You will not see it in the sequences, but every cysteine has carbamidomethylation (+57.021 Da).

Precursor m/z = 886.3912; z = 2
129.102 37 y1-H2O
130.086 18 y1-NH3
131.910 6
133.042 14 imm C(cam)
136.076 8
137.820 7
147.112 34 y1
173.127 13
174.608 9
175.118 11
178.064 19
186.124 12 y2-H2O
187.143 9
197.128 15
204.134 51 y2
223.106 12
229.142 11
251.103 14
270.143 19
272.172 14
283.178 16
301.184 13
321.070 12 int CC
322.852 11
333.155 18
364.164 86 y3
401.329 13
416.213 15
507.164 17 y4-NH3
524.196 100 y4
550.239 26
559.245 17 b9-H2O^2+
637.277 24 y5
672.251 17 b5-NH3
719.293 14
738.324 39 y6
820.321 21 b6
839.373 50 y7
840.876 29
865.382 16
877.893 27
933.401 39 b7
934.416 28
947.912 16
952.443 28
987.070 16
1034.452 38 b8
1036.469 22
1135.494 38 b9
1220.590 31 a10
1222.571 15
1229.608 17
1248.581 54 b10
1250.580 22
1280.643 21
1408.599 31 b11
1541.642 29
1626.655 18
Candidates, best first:
  [-17.0265]-QFRNCMLTTLCCGK, probability 99%
Mods: cyclisation to pyroglutamate on the N-terminus | Molecular formula: C72H118N22O22S4 | Monoisotopic mass: 1770.7674 Da | Precursor error: +0.3 ppm | Backbone bonds with an ion: 8 of 13 | Species: Mus musculus | Precursor neutral mass: 1770.768 Da | Order taken from the database: Q1-M6

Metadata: The analysed material came from Mus musculus. Digestion: trypsin. Fragmentation was carried out by HCD, with Q Exactive as the instrument.